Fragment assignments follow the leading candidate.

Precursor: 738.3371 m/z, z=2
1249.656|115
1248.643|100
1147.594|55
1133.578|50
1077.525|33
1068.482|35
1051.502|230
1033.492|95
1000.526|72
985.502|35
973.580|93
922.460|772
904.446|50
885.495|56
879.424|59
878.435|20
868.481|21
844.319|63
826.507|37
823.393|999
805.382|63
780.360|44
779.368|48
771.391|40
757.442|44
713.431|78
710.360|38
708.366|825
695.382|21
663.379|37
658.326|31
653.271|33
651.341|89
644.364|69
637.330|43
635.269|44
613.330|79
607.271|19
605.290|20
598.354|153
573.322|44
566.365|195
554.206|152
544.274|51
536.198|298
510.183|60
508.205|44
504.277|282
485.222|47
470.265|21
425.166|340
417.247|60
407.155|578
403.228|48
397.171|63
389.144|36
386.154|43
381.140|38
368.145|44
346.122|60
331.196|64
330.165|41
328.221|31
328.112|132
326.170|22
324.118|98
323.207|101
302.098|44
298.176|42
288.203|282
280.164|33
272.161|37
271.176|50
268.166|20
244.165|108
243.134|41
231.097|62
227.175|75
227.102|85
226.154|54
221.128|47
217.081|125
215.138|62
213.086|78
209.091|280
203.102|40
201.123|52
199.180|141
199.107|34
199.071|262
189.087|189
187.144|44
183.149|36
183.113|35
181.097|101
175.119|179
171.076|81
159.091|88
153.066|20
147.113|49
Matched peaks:
175.119	y1
288.203	y2
417.247	y3
504.277	y4
651.341	y5
708.366	y6
823.393	y7
922.460	y8
1051.502	y9
209.091	b2
324.118	b3
425.166	b4
554.206	b5
653.271	b6
271.176	y2-NH3
805.382	y7-H2O
904.446	y8-H2O
1033.492	y9-H2O
407.155	b4-H2O
536.198	b5-H2O
635.269	b6-H2O
181.097	a2
397.171	a4
189.087	internal DT-CO
199.071	internal DT-H2O
203.102	internal TE-CO
213.086	internal PD
215.138	internal EL-CO
217.081	internal DT
231.097	internal TE
243.134	internal EL
328.112	internal DTE-H2O
330.165	internal TEV
346.122	internal DTE
Candidates, best first:
- (pyro)-QPDTEVDGFSELR - 99%
Elemental formula: C63H94N16O25 | Theoretical neutral mass: 1474.6576 Da | Error: +1.4 ppm | Share of listed intensity explained: 66% | Bond coverage: 11 of 12 | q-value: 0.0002 | From protein: Poly [ADP-ribose] polymerase 1 (Parp1, P27008) | Location: 66-78 | Species: Rattus norvegicus | Observed mass: 1474.660 Da | Stretches of unproven order: Q1-P2
Probably mixed in: ILTFDQLALESPK (2+, m/z 737.91): y1 147.113, b2 227.175, y2 244.165, b3 328.221, y3 331.196, y5 573.322, y6 644.364, y7 757.442, y9 1000.526, y10 1147.594, y11 1248.643

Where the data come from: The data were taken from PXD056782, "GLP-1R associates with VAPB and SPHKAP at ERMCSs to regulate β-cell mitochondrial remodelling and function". The sample material stems from Rattus norvegicus. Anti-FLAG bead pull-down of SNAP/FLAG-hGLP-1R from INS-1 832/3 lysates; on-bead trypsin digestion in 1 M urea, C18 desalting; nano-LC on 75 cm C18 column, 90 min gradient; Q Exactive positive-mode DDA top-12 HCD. Sample conditions: material: beta cell line (insulinoma cells); extract: anti-FLAG co-immunoprecipitate, on-bead tryptic digest. Digestion: trypsin. Instrument used: Q Exactive. Fragmentation used: HCD.